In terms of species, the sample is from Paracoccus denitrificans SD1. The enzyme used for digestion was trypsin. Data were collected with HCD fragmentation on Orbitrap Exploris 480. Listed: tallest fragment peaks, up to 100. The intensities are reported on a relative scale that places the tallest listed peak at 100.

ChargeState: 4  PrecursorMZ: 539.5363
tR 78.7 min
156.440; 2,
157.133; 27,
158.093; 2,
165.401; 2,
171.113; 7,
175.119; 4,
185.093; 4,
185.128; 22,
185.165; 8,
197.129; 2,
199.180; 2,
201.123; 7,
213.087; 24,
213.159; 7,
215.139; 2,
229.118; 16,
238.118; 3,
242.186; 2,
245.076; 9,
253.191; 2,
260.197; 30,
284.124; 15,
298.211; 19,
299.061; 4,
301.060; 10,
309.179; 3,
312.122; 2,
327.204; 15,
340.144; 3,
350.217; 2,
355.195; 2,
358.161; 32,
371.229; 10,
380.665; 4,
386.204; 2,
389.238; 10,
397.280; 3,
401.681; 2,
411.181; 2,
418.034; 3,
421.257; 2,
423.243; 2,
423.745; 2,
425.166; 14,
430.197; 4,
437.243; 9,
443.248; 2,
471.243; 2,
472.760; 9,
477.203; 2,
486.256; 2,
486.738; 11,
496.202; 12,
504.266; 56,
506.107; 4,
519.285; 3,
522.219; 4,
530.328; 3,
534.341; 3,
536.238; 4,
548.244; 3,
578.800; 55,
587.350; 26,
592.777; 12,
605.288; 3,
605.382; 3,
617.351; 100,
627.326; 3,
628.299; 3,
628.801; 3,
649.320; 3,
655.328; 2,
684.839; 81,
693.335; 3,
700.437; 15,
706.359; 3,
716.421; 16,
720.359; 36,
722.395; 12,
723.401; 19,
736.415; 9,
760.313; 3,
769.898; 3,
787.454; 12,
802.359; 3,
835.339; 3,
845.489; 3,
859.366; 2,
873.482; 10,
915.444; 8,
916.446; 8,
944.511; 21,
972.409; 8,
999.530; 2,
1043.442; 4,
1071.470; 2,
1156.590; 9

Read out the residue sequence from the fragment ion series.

The precursor ion at m/z 539.5363 carries charge 4+, so its neutral mass is 2154.116 Da.

y series, C-terminal residue first, counted from water plus a proton (19.018):
y2 260.197: +241.179 = a mass that would fit K + L/I
y3 389.238: +129.041 = E
y4 504.266: +115.028 = D
y5 617.351: +113.085 = L/I
y6 716.421: +99.070 = V
y7 787.454: +71.033 = A
y9 999.530: +212.076 = a mass that would fit D + P
Last y ion to MH+: 1155.59 = unidentified residues

b series, read from the N-terminus, beginning at a proton (1.007):
b2 185.128: +184.121 = a mass that would fit A + L/I
b3 298.211: +113.083 = L/I
b4 397.280: +99.069 = V
b5 534.341: +137.061 = H
b6 605.382: +71.041 = A
b7 736.415: +131.033 = M
b8 873.482: +137.067 = H
b9 944.511: +71.029 = A
b11 1156.590: +212.079 = a mass that would fit D + P

That gives {184.121}LVHAMHA{212.079}{212.076}AVLDE{241.179}; these steps do not settle the rest. L = Leu or Ile.

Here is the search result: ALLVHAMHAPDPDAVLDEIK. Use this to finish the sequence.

184.121 Da is AL, whose residues add up to 184.121.
212.079 Da is PD, whose residues add up to 212.080.
212.076 Da is PD, whose residues add up to 212.080.
241.179 Da is IK, whose residues add up to 241.179.
Total: 2154.114 Da calculated, 2154.116 Da from the precursor.

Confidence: 0.99
Ion assignments: 157.133 = a2; 171.113 = internal AV; 185.093 = internal PD-CO; 185.128 = b2; 185.165 = internal LV-CO; 201.123 = internal LD-CO; 213.087 = internal PD; 213.159 = internal LV; 229.118 = internal LD; 242.186 = y2-H2O; 245.076 = internal DE; 260.197 = y2; 284.124 = internal APD; 298.211 = b3; 309.179 = y5(2+); 340.144 = internal HAM; 350.217 = internal LVH; 358.161 = internal LDE; 371.229 = y3-H2O; 386.204 = b11(3+); 389.238 = y3; 397.280 = b4; 411.181 = internal AMHA; 421.257 = internal LVHA; 425.166 = internal PDPD; 437.243 = b8(2+); 471.243 = internal LDEI; 472.760 = b9(2+); 477.203 = internal HAMH; 486.256 = y4-H2O; 496.202 = internal PDPDA; 504.266 = y4; 534.341 = b5; 578.800 = b11(2+); 605.382 = b6; 617.351 = y5; 627.326 = b12(2+); 684.839 = b13(2+); 716.421 = y6; 720.359 = b14(2+); 736.415 = b7; 769.898 = b15(2+); 787.454 = y7; 873.482 = b8; 944.511 = b9; 999.530 = y9; 1156.590 = b11